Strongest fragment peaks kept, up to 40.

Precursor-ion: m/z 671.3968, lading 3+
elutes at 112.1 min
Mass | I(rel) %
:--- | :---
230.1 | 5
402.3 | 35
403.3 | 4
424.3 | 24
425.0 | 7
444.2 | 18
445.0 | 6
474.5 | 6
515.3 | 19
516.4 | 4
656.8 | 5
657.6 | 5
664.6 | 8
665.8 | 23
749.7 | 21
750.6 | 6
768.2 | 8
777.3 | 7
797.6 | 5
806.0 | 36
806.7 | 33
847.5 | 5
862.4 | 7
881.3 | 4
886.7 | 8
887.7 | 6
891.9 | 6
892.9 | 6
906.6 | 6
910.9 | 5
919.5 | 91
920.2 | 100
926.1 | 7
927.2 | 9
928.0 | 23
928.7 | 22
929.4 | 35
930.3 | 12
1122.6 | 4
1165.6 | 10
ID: [+229.1629]-GDLPPLTLESIK[+229.1629]DR - 0.65
Annotated peaks:
402.3,b2
403.3,b2 13C
424.3,y5 2+
515.3,b3
516.4,b3 13C
665.8,precursor-H2O 3+
749.7,y11 2+
806.0,y12 2+
847.5,y5
919.5,b13 2+
1165.6,b9

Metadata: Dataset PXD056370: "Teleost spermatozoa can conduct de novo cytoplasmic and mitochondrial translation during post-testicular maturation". Organism of origin: Sparus aurata. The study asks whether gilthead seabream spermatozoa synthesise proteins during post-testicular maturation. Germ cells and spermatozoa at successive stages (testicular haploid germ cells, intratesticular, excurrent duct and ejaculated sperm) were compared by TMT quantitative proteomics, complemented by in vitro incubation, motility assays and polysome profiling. For digestion, trypsin was used. Fragmentation: CID. Fragment tolerance: 0.5 m/z.